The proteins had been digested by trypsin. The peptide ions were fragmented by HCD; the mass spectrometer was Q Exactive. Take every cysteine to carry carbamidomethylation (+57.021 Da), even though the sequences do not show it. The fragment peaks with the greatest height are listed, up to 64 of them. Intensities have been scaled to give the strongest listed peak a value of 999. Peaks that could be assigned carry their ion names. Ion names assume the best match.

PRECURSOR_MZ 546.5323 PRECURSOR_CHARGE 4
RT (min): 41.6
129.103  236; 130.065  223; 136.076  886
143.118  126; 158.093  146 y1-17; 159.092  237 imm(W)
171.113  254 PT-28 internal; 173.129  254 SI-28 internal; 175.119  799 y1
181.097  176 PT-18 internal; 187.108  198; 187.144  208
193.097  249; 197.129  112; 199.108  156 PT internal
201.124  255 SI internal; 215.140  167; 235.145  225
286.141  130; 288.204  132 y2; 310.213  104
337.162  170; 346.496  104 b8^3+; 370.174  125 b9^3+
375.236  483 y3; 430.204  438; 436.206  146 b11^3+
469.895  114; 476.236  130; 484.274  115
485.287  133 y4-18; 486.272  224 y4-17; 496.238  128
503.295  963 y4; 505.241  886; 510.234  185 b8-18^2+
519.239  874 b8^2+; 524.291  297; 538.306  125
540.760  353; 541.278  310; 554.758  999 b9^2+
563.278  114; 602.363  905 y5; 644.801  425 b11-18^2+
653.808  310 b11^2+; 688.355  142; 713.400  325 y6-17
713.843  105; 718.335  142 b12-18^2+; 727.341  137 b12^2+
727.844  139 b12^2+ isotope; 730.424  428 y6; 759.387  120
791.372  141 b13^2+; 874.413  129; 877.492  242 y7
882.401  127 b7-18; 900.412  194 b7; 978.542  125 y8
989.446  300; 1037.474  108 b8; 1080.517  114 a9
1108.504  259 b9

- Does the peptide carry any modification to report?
  The answer is no.

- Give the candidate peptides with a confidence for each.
  HFREWGSHAPTFQVQSIR
Probability correct: 99%